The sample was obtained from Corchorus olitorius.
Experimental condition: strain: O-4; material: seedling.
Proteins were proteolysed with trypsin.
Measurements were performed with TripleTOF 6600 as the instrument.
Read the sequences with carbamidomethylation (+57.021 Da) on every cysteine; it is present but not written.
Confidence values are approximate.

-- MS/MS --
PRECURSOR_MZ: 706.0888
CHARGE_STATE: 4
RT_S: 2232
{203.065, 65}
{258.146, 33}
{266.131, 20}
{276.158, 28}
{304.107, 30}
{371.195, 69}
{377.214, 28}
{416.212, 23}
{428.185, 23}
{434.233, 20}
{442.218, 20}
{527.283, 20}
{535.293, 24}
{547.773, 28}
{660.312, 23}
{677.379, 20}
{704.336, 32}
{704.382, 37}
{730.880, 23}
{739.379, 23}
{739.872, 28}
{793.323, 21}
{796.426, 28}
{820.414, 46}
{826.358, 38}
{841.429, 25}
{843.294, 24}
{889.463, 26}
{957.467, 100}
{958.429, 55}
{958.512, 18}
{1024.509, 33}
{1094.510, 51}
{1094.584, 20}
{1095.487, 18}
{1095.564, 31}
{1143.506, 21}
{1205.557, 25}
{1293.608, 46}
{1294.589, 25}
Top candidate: SDSGPNTDSLADALAIAQHHDAVTGTEK [0.90]
PTMs: none | Molecular formula: C116H185N35O47 | Calculated mass: 2820.3162 Da | Mass error: +3.5 ppm | Intensity explained: 60% | Bonds covered: 11 of 27 | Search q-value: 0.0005 | Protein: Alpha-mannosidase (COLO4_13372, A0A1R3JWR4) | Position in protein: 392-419 | Taxon: Corchorus olitorius | Precursor neutral mass: 2820.326 Da | Order taken from the database: S1-D2, S3-D8, S9-L14, A15-I16, A17-Q18, D21-V23, E27-K28
Fragment annotation: 957.47 [y9+] | 371.20 [internal LADA] | 203.07 [b2+] | 1094.51 [y10+] | 1293.61 [y12+] | 820.41 [y8+] | 258.15 [y2-H2O+] | 1024.51 [y20++] | 276.16 [y2+] | 547.77 [y10++] | 739.87 [y14++ isotope] | 377.21 [y3+] | 1205.56 [y11-NH3+] | 843.29 [b9-H2O+] | 535.29 [y5+] | 416.21 [y4-H2O+] | 730.88 [y14-NH3++] | 428.19 [internal PNTD] | 739.38 [y14++] | 266.13 [internal QH] | 434.23 [y4+]